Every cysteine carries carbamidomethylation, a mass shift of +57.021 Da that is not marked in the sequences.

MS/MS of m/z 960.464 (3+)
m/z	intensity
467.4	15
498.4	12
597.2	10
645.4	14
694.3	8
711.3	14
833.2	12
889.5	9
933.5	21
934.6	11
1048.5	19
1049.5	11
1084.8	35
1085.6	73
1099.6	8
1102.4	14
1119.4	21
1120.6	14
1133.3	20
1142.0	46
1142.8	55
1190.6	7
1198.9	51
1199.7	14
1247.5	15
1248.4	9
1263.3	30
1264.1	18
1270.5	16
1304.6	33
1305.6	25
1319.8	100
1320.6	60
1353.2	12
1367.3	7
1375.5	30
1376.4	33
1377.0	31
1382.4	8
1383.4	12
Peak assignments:
m/z 1319.8: y23++
m/z 1198.9: y21++
m/z 1142.0: y20++
m/z 1084.8: y19++
m/z 1304.6: y11+
m/z 1376.4: y24++
m/z 1263.3: y22++
m/z 1375.5: y12+
m/z 1305.6: y11+ isotope
m/z 1119.4: y8+
m/z 933.5: y6+
m/z 1048.5: y7+
m/z 1247.5: y10+
m/z 467.4: y6++ or b4-NH3+
m/z 1120.6: y8+ isotope
m/z 645.4: y4+
m/z 711.3: b6+
m/z 1102.4: y8-NH3+
m/z 1353.2: b24++
m/z 833.2: y15++
m/z 1049.5: y7+ isotope
m/z 934.6: y6+ isotope
m/z 1248.4: y10+ isotope
m/z 889.5: y16++
m/z 1367.3: y24-H2O++
m/z 1190.6: y9+
Peptide: KIIEINPYMLGTMAGGAADCQFWHR 99%
Calculated monoisotopic mass: 2878.3717 Da
Share of listed intensity explained: 64%
Bonds covered: 17 of 24
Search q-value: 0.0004
Residues whose order the peaks leave open: P7-M9, G11-M13, C20-Q21, F22-H24

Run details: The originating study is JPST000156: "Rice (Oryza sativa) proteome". Species of origin: Oryza sativa. Experimental condition: material: undifferentiated cultured cells; extract: tryptic digest. The peptides result from digestion with trypsin. The instrument used was LTQ Orbitrap. Fragments were measured at unit resolution, so match them within 0.5 m/z.